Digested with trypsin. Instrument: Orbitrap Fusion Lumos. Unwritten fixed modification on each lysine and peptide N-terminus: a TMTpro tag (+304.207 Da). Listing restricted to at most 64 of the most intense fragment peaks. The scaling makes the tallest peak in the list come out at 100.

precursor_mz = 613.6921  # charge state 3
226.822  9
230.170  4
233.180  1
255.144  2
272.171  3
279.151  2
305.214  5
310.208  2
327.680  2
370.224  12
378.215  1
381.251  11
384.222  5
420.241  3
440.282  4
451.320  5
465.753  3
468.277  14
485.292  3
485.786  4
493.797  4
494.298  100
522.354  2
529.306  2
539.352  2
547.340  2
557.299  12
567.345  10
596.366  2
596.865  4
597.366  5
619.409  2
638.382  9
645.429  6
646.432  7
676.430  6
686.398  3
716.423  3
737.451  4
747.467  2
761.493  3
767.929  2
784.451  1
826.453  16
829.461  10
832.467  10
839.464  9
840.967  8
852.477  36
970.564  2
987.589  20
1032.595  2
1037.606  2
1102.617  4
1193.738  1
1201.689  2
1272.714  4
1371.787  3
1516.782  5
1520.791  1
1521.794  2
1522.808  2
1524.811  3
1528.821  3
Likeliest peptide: YVAVDPEGKPR (0.99)
Modified residues: only the fixed ones
Elemental formula: C71[13C]14H137N17[15N]4O23
Bonds covered: 7 of 10
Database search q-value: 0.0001
Precursor neutral mass: 1838.054 Da
Peak annotations: 494.298 is y6 2+, 852.477 is b5, 987.589 is y6, 468.277 is b1, 381.251 is y4 2+, 567.345 is b2, 638.382 is b3, 305.214 is tag ion, 485.786 is y6-NH3 2+, 737.451 is b4, 1102.617 is y7, 1272.714 is y9, 440.282 is a1, 272.171 is y2, 761.493 is y4, 485.292 is y6-H2O 2+, 1371.787 is y10, 686.398 is y10 2+, 716.423 is internal PEGK, 255.144 is y2-NH3, 1201.689 is y8, 970.564 is y6-NH3, 539.352 is a2, 784.451 is b9 2+